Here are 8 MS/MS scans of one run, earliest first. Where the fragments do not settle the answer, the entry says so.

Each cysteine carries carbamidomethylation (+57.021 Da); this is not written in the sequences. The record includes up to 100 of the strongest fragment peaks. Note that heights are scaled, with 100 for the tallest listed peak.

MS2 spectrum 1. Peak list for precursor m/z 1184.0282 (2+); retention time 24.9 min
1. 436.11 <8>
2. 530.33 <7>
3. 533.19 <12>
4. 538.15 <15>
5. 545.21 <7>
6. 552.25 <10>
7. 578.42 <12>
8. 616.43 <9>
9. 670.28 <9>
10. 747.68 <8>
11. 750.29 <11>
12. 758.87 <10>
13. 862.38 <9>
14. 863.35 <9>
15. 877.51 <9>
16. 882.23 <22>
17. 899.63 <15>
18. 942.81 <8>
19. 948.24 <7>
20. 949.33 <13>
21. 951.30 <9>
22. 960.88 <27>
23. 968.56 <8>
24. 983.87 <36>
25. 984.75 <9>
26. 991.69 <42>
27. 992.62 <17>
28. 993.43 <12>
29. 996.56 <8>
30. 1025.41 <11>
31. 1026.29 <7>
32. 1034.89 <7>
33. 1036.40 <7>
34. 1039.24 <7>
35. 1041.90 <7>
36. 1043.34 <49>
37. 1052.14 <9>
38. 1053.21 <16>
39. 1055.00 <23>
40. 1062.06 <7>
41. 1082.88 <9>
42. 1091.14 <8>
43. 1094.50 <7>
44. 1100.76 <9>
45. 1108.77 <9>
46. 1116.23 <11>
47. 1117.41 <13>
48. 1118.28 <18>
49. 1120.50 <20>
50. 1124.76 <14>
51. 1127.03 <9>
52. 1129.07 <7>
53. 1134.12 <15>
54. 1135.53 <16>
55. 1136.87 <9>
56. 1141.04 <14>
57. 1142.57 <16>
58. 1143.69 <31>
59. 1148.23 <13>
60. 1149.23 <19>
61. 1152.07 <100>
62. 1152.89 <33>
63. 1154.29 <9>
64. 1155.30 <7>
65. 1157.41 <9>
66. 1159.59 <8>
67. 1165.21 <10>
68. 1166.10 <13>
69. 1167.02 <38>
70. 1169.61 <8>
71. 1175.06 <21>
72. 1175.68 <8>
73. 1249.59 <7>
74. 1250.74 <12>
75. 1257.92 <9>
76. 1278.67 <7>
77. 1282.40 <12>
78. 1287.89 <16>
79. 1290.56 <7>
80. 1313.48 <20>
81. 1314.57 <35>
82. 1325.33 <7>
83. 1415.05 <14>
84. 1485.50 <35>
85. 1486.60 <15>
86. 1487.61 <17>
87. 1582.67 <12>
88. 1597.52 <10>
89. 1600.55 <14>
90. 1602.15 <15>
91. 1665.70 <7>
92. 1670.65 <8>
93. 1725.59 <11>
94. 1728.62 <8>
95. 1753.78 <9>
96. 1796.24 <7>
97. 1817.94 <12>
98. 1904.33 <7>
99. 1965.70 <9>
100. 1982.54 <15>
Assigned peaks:
578.42,y6
1169.61,y11
1313.48,y13
1485.50,y15
1600.55,y16
1728.62,y18
1043.34,y22 2+
552.25,b6
882.23,b10
1965.70,y21-H2O
750.29,b9-NH3
1036.40,b12-H2O
1094.50,b13-NH3
1175.06,precursor-H2O 2+
1486.60,y15 isotope
Rank 1: APNTPASGAN[+0.9840]GDGSM[+15.9949]SQTQSGSTVK
Probability: 50%
Other candidates: APNTPASGANGDGSM[+15.9949]SQTQSGSTVK via the M+1 peak [5%]; APNTPASGANGDGSM[+15.9949]SQ[+0.9840]TQSGSTVK [5%]; APNTPASGANGDGSM[+15.9949]SQTQ[+0.9840]SGSTVK [5%]; something unlisted [35%]

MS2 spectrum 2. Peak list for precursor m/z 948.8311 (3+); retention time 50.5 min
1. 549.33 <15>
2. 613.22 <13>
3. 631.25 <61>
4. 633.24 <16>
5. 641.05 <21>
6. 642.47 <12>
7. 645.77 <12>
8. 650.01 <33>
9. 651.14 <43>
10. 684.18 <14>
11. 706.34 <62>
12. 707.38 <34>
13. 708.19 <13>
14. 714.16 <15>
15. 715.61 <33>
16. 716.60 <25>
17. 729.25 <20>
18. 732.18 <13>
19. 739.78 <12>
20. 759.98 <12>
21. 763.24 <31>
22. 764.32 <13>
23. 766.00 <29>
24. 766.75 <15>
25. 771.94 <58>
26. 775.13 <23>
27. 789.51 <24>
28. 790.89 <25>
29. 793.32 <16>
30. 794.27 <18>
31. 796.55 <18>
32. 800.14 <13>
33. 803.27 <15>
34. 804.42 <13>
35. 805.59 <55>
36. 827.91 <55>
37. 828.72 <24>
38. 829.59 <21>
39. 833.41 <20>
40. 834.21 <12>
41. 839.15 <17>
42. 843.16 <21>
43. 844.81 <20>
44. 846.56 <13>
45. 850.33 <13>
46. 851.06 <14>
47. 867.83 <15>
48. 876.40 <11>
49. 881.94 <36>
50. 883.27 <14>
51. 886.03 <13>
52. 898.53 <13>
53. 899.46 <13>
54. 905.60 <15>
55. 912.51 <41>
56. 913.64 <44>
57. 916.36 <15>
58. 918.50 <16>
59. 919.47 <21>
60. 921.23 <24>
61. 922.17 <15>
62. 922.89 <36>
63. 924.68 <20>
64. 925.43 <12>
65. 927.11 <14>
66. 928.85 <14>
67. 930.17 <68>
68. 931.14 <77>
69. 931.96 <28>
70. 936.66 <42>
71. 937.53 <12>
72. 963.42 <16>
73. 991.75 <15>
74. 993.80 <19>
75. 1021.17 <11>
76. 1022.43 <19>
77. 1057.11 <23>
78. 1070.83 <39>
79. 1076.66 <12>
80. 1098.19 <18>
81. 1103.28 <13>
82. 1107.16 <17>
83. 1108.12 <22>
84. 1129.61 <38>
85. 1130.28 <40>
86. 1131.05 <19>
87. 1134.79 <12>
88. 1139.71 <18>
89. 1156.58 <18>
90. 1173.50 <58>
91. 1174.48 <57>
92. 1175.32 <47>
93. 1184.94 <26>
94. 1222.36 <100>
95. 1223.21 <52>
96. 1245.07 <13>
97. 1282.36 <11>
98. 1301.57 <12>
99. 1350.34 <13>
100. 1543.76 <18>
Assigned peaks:
631.25,y6
732.18,y7
1076.66,y10
1173.50,y11
1301.57,y12
1021.17,y19 2+
1070.83,y20 2+
805.59,y22 3+
881.94,y24 3+
803.27,b7
916.36,b8
715.61,b13 2+
771.94,b14 2+
1107.16,b20 2+
549.33,b5-H2O
Rank 1: SLNDHHVLLEGTLLKPNMVTPGSENK via the M+1 peak
Probability: 90%

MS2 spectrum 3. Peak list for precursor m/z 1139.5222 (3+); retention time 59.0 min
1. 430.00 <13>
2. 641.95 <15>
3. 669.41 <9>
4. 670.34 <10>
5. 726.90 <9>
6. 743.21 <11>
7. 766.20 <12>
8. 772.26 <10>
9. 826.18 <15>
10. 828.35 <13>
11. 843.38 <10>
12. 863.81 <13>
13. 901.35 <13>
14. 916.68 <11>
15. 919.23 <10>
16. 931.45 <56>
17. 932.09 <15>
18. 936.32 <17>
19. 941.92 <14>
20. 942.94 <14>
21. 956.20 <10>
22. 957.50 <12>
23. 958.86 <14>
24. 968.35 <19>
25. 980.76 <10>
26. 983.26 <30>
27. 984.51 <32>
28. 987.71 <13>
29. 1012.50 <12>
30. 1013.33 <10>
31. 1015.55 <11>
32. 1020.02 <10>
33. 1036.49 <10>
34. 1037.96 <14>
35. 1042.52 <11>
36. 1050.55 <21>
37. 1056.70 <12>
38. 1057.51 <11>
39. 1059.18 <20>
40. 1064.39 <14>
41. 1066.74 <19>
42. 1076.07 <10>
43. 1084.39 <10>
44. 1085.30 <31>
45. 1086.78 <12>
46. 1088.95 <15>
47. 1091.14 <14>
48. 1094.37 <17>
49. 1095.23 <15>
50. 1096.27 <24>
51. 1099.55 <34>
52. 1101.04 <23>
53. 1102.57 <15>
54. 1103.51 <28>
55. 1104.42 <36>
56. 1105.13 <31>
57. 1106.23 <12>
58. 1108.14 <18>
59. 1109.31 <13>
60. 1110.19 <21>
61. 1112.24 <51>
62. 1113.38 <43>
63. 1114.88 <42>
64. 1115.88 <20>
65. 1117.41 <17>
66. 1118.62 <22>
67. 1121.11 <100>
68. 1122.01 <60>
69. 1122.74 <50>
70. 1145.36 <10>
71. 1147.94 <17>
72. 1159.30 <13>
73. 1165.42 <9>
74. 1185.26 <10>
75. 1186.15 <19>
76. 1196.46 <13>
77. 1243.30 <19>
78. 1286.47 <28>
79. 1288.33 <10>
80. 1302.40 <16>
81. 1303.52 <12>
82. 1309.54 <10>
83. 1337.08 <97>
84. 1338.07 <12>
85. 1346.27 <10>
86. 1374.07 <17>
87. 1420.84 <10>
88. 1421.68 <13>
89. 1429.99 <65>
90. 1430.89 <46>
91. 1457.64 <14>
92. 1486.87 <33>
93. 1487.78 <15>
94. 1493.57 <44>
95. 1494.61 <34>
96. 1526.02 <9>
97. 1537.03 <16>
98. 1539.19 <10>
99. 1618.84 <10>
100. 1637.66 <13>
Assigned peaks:
430.00,y4
669.41,y7
843.38,y16 2+
1015.55,y20 2+
1185.26,y23 2+
1286.47,y25 2+
1337.08,y26 2+
1429.99,y27 2+
1537.03,y29 2+
931.45,b8
1086.78,b20 2+
1309.54,b24 2+
1457.64,b27 2+
1493.57,b28 2+
Rank 1: DNLTLWTSDLPEDGGDENAKTEESKPAAPEGQ via the M+2 peak
Probability: 90%
Other candidates: DNLTLWTSDLPEDGGDEN[+0.9840]AKTEESKPAAPEGQ via the M+1 peak [5%]

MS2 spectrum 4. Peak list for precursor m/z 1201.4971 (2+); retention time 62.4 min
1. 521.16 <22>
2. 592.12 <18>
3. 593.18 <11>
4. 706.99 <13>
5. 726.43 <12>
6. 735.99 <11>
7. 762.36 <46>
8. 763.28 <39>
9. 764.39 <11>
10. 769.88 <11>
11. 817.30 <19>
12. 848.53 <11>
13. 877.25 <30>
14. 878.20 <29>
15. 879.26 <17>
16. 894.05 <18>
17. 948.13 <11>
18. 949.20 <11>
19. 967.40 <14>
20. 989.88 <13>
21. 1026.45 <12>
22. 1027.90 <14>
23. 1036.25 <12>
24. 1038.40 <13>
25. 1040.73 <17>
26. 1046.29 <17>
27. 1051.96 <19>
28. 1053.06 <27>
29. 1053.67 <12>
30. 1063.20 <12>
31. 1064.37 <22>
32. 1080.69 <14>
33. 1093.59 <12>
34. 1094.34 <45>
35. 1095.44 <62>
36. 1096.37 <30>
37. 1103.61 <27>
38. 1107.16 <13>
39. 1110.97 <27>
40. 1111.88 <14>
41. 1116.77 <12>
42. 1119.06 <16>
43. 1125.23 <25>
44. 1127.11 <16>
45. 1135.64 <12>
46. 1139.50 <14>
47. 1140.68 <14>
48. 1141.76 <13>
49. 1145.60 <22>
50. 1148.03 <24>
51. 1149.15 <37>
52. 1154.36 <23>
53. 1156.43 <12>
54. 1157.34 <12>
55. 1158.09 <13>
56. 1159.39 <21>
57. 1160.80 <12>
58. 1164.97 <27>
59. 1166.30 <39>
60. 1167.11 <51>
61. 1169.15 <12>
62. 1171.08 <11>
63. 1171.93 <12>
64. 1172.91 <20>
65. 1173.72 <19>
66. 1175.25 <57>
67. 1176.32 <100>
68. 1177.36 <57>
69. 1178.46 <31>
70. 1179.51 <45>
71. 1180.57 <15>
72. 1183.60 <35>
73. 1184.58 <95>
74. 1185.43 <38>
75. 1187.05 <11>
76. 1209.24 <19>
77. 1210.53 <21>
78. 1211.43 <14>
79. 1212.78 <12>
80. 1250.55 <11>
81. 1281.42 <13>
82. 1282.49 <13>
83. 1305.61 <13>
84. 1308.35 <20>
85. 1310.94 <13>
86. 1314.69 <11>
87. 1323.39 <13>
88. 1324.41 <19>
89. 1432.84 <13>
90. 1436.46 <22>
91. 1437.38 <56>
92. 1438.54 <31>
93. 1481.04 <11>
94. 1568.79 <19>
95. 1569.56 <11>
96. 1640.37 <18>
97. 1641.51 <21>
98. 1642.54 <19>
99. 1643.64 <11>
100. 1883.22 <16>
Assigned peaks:
521.16,y4
592.12,y5
762.36,y7
877.25,y8
1094.34,y10
1209.24,y11
1436.46,y13
1051.96,y19 2+
1308.35,b12
1640.37,b15
817.30,b8-H2O
948.13,b9-H2O
1063.20,b10-NH3
1175.25,b11-H2O
1176.32,b11-NH3
1177.36,b11-NH3 isotope
1641.51,b15 isotope
Rank 1: EGICGSCAMNIDGCN[+0.9840]GLACLTK
Probability: 85%
Other candidates: something unlisted [15%]

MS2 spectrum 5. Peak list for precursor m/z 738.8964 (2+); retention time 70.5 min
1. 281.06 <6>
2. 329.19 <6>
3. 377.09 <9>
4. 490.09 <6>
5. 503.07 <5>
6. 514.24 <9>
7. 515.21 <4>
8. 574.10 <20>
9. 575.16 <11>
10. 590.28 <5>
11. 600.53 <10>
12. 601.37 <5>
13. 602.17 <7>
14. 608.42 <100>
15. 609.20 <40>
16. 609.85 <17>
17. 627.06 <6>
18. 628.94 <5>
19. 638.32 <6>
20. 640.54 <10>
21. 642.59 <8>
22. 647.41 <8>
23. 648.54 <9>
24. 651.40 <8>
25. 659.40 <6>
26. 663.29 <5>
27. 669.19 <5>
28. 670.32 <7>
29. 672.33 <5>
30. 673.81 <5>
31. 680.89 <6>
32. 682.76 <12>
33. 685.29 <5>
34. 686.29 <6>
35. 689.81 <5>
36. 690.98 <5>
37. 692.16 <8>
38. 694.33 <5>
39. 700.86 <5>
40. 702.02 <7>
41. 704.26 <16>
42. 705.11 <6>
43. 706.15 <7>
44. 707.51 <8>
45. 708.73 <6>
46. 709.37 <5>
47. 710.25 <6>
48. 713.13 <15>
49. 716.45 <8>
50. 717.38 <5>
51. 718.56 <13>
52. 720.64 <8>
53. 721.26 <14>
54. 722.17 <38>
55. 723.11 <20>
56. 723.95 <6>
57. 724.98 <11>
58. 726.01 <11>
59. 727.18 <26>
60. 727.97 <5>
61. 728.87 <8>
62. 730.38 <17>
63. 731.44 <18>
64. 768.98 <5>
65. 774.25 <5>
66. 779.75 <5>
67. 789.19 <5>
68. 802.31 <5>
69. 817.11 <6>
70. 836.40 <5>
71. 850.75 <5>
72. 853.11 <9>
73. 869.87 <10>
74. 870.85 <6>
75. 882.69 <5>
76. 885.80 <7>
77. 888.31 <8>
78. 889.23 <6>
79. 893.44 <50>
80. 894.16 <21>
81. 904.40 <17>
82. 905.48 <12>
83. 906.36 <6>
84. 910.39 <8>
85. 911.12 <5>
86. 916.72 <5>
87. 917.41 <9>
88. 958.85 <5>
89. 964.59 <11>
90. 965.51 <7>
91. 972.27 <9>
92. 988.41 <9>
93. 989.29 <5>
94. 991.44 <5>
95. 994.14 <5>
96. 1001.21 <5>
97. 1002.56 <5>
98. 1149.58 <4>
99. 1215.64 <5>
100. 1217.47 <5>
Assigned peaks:
590.28,b5
704.26,b6
1217.47,b10
686.29,b6-H2O
705.11,b6 isotope
Rank 1: IFNTNNLWVN[+0.9840]LK
Probability: 20%
Other candidates: IFNTNN[+0.9840]LWVNLK [10%]; something unlisted [70%]

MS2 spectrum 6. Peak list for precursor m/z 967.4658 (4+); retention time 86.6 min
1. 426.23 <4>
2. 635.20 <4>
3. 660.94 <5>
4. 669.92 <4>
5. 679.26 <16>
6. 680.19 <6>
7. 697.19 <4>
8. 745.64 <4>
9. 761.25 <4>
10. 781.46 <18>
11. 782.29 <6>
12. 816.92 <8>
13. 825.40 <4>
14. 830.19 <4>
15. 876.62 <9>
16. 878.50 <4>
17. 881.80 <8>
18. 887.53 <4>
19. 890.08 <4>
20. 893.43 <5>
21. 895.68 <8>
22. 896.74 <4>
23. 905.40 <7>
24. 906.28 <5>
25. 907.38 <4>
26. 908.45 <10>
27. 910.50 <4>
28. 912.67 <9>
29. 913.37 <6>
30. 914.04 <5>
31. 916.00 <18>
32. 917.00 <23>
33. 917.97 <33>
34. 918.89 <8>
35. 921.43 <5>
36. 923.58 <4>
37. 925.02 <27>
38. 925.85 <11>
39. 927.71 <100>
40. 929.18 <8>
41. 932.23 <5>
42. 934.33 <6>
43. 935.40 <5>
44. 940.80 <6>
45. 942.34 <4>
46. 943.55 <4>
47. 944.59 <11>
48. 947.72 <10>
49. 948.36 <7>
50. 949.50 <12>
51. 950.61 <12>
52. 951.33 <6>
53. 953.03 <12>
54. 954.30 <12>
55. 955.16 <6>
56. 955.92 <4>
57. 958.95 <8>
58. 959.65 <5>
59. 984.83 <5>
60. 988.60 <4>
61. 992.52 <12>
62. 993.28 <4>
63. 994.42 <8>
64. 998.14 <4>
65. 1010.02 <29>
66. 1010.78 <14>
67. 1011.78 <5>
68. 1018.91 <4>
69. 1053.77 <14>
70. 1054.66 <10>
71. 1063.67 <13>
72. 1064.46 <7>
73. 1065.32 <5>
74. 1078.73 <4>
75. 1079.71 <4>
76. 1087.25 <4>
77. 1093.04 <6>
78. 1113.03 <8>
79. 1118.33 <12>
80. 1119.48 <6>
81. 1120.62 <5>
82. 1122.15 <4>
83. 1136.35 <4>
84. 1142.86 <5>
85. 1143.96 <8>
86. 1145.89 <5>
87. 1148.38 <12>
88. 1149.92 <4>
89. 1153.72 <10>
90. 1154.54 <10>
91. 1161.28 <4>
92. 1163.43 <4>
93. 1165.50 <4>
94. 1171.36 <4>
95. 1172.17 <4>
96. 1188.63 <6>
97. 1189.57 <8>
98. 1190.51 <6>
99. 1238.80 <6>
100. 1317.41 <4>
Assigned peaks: no assignments
Rank 1: no peptide assigned

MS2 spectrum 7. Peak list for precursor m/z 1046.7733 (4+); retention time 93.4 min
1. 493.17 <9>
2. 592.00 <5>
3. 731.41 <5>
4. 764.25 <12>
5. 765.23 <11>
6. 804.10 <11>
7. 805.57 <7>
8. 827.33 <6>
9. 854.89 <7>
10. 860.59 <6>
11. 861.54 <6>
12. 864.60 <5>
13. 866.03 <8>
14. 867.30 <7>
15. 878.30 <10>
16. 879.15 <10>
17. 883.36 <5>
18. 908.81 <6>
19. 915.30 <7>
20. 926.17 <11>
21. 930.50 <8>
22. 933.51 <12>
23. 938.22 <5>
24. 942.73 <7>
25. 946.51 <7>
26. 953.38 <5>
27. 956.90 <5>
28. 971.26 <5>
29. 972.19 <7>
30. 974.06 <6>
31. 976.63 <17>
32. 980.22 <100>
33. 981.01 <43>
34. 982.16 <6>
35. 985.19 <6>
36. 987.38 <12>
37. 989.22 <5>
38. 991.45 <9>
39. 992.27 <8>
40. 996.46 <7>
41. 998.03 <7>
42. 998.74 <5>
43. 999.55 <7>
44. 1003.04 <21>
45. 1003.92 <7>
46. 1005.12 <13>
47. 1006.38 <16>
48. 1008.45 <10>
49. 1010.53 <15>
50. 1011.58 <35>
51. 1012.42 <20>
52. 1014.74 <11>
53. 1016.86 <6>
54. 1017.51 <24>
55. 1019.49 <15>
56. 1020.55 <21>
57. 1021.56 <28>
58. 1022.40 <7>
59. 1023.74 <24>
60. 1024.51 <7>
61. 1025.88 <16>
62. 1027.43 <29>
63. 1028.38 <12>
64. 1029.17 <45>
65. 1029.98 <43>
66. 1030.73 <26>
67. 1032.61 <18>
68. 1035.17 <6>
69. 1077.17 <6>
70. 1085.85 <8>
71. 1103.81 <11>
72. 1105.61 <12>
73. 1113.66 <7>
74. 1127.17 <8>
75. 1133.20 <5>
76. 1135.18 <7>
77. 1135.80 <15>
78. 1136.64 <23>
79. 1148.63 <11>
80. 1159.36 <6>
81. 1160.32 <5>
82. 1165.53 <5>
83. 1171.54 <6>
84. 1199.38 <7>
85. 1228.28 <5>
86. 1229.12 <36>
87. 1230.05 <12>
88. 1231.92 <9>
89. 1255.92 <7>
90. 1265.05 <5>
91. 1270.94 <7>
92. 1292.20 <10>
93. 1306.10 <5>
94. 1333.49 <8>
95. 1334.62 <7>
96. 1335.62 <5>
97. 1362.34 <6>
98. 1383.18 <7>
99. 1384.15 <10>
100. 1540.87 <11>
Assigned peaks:
493.17,y5
764.25,y8
878.30,y9
991.45,y10
1011.58,b8
1135.80,b21 2+
1383.18,b25 2+
1165.53,b10-H2O
1333.49,y26 2+ or b24 2+
1012.42,b8 isotope
Rank 1: FSNYEAWLGDPTHIGPSAQVVWPIVGQEILNGDVGGGFR via the M+1 peak
Probability: 60%
Other candidates: FSNYEAWLGDPTHIGPSAQVVWPIVGQEILN[+0.9840]GDVGGGFR [5%]; something unlisted [35%]

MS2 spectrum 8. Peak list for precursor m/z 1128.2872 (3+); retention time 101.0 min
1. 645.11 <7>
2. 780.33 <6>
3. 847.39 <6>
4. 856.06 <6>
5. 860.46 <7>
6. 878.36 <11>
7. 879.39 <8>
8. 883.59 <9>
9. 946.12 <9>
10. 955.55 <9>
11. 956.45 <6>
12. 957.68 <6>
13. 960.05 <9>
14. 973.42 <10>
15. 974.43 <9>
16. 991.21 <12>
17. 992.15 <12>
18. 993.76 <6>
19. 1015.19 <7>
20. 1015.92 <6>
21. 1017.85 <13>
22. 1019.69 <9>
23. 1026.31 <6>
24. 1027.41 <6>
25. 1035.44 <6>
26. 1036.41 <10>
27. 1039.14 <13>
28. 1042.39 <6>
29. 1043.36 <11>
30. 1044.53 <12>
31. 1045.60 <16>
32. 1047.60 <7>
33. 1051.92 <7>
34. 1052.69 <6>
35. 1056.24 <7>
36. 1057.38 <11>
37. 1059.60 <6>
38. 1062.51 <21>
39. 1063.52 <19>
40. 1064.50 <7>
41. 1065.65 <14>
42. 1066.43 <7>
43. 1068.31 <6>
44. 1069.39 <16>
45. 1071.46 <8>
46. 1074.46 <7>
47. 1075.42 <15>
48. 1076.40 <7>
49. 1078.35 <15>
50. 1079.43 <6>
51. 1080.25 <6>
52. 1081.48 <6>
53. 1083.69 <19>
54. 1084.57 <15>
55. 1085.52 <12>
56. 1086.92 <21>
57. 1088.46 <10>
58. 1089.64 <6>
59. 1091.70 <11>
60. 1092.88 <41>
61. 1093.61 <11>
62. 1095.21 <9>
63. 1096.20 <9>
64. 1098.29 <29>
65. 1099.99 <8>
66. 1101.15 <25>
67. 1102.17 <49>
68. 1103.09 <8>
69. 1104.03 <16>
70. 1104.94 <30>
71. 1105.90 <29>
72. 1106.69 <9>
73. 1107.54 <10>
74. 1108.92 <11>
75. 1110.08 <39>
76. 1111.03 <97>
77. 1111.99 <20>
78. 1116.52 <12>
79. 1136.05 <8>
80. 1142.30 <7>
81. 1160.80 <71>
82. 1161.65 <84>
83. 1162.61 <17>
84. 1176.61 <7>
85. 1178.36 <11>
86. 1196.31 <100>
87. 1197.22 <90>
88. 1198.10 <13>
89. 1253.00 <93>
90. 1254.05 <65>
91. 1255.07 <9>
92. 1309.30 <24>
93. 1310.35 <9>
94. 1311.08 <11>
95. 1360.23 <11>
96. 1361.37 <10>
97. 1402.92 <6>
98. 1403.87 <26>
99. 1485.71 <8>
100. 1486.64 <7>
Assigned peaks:
973.42,y8
1044.53,y9
1160.80,y22 2+
1196.31,y23 2+
1253.00,y24 2+
878.36,b8
1062.51,b10
860.46,b8-H2O
1045.60,b10-NH3
955.55,y8-H2O or b19-H2O 2+
879.39,b8 isotope
Rank 1: VVSQYSTLLAPLAVDAVLSVVDPAKPDMVDLR via the M+1 peak
Probability: 75%
Other candidates: something unlisted [25%]

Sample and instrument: The protease here was trypsin. These are CID spectra. Fragments were measured at unit resolution, so match them within 0.5 m/z.